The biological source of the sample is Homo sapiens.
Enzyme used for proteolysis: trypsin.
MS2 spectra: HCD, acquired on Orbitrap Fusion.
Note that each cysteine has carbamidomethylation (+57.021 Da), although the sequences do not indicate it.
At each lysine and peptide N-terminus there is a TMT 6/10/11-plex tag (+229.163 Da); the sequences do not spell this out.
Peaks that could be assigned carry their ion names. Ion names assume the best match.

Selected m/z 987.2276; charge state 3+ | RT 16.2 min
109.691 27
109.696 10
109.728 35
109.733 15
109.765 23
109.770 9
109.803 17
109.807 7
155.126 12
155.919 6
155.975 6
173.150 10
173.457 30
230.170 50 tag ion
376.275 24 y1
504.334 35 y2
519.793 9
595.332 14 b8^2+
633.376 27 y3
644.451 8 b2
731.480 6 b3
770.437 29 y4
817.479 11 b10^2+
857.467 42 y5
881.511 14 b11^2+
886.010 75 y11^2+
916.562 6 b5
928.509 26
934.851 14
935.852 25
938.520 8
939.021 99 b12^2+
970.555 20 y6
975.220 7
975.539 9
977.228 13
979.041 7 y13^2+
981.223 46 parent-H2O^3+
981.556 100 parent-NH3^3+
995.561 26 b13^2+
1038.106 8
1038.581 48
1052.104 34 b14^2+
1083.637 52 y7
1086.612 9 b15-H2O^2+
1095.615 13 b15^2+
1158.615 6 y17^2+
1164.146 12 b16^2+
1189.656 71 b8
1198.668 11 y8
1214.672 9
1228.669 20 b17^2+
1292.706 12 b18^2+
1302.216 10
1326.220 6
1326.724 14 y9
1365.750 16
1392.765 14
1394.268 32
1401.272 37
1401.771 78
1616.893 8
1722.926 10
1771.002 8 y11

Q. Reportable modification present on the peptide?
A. No, there is none to report.

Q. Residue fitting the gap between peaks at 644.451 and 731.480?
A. A gap of 87.029 fits serine (S), residue mass 87.032.

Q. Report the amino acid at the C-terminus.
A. Lysine [K].

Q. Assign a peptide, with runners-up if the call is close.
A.
1) GKSGQSADSKQDLLSHEQK - 99%

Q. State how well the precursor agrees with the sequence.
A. With a calculated m/z of 987.2255, the error comes to +2.2 ppm.

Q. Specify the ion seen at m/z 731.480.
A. Assignment for m/z 731.480: b3, i.e. the first 3 residues (GKS), charge 1+.

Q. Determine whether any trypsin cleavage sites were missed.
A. Yes, 2: after K2 and K10.